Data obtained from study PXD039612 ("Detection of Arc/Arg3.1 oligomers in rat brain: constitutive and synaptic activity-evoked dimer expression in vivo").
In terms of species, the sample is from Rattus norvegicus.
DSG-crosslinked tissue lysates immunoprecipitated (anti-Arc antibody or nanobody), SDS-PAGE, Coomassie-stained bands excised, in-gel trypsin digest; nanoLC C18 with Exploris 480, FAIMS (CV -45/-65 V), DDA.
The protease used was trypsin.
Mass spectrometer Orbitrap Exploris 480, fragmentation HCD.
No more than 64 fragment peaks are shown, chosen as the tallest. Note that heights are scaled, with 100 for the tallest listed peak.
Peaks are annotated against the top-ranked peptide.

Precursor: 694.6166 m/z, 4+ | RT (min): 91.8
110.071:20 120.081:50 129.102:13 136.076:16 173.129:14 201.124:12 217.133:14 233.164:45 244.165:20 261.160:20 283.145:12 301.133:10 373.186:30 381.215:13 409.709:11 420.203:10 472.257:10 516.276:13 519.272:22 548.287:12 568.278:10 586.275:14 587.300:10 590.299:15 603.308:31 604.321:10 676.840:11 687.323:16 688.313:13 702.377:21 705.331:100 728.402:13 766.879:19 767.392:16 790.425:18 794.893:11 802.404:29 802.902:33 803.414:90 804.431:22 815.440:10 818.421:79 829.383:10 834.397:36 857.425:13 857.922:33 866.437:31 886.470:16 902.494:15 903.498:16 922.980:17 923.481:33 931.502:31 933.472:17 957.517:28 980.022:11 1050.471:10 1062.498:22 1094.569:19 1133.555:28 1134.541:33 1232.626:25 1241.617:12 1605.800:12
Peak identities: {"110.07": "Imm-H", "120.08": "Imm-F", "129.10": "y1-H2O", "136.08": "Imm-Y", "201.12": "y2-NH3", "381.22": "y3", "409.71": "b8++", "420.20": "b4", "519.27": "b5", "590.30": "b6", "676.84": "y12-NH3++", "687.32": "b7-H2O", "705.33": "b7", "728.40": "y6", "766.88": "y13++", "790.43": "a8", "802.40": "y14++", "802.90": "y14++ M+1", "815.44": "y7", "818.42": "b8", "857.43": "y15-H2O++", "857.92": "y15-NH3++", "866.44": "y15++", "886.47": "y8", "903.50": "a9", "922.98": "y16++", "923.48": "y16++ M+1", "931.50": "b9", "957.52": "y9", "1094.57": "y10"}
Sequence: H(+57.02)GPAVADLLLQAYQFHAASPLHYAK 0.35 or (+57.02)-HGPAVADLLLQAYQFHAASPLHYAK 0.35
Neutral mass: 2774.437 Da